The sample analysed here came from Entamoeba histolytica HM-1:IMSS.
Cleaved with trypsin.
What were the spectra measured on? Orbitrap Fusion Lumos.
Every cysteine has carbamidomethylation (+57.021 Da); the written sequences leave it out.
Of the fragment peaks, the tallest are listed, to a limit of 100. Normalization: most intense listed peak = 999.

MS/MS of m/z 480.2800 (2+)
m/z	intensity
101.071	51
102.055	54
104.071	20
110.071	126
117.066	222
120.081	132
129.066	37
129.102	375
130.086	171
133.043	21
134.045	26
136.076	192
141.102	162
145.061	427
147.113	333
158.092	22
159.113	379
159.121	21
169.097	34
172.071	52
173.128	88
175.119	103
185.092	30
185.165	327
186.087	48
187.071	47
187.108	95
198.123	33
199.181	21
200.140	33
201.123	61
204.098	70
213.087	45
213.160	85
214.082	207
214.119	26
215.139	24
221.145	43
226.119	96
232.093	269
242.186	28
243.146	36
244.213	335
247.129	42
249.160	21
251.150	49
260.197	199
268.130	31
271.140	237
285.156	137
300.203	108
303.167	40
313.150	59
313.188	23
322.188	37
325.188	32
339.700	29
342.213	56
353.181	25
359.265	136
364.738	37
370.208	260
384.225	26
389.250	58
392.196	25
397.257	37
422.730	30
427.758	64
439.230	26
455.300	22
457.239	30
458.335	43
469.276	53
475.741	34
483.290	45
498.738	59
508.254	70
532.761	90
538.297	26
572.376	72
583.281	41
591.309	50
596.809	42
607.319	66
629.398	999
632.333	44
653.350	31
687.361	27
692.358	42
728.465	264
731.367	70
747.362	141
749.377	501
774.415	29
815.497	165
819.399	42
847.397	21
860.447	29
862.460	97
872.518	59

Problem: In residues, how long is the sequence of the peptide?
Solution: It contains 10 residues.

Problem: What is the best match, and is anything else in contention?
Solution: SGSVGNVVIK
How sure: 99%

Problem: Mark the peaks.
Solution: 629.398 is y6 | 145.061 is b2 | 129.102 is y1-H2O | 147.113 is y1 | 232.093 is b3 | 728.465 is y7 | 370.208 is internal VGNV | 271.140 is internal VGN | 117.066 is a2 | 214.082 is b3-H2O | 260.197 is y2 | 130.086 is y1-NH3 | 815.497 is y8 | 359.265 is y3 | 572.376 is y5 | 204.098 is a3 | 427.758 is y9-H2O^2+ | 313.150 is b4-H2O | 872.518 is y9 | 458.335 is y4 | 583.281 is b7-H2O | 364.738 is y7^2+ | 242.186 is y2-H2O | 313.188 is internal NVV
Likely also present: VLGTSDTLR, charge 2, m/z 481.27; its peaks: 175.119 is y1 | 213.160 is b2 | 389.250 is y3 | 591.309 is y5 | 692.358 is y6 | 749.377 is y7 | 862.460 is y8